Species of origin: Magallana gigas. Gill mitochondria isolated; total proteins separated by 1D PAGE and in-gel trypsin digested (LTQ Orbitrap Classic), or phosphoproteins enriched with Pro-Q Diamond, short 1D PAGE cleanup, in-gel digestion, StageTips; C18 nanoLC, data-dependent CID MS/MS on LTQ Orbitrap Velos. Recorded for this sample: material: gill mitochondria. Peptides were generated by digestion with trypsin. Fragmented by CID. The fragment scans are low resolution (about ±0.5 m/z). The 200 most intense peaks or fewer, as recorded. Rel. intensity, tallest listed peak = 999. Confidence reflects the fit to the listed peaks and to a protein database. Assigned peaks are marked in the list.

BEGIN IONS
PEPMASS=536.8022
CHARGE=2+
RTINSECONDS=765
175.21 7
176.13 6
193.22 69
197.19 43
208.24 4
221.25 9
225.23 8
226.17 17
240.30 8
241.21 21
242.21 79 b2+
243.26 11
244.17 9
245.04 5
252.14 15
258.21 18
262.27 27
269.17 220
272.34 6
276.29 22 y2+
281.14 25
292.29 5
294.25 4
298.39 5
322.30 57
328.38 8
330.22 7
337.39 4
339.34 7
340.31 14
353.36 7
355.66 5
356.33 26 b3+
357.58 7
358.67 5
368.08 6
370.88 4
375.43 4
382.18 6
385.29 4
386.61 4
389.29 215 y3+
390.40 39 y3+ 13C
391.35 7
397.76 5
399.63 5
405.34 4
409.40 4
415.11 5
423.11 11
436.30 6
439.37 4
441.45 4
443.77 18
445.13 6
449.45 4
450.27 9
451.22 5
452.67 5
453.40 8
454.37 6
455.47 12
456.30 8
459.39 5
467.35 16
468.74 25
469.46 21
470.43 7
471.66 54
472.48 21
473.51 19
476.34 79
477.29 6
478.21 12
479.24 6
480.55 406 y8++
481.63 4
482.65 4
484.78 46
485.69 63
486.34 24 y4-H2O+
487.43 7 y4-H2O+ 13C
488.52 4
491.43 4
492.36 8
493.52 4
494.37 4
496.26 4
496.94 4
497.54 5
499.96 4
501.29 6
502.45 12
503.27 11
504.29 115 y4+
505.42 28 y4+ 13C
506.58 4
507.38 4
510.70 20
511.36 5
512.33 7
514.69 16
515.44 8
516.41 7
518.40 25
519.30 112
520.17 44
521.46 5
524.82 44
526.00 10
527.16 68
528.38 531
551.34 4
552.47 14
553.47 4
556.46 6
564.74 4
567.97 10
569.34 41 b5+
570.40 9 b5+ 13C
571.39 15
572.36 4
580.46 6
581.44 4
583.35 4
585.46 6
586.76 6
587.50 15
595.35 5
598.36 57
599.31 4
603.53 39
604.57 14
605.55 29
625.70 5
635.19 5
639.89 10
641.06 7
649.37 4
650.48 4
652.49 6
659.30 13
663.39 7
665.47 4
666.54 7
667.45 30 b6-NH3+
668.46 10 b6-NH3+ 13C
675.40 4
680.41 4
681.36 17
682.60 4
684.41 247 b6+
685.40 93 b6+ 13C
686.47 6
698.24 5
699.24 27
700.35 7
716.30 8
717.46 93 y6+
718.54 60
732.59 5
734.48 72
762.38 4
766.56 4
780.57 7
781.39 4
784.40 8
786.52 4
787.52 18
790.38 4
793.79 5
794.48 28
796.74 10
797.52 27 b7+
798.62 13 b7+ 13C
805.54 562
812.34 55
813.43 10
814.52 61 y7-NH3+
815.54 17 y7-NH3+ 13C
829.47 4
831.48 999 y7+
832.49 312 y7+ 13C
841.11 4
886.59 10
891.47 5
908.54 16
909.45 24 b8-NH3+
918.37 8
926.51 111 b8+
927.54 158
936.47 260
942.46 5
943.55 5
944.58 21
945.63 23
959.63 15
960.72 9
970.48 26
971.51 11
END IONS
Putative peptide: IKNNVDLEK [99%]
Modified residues: none; Theoretical neutral mass: 1071.5924 Da; Backbone bonds with an ion: 7 of 8; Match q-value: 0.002; Observed mass: 1071.590 Da; Residues whose order the peaks leave open: N4-V5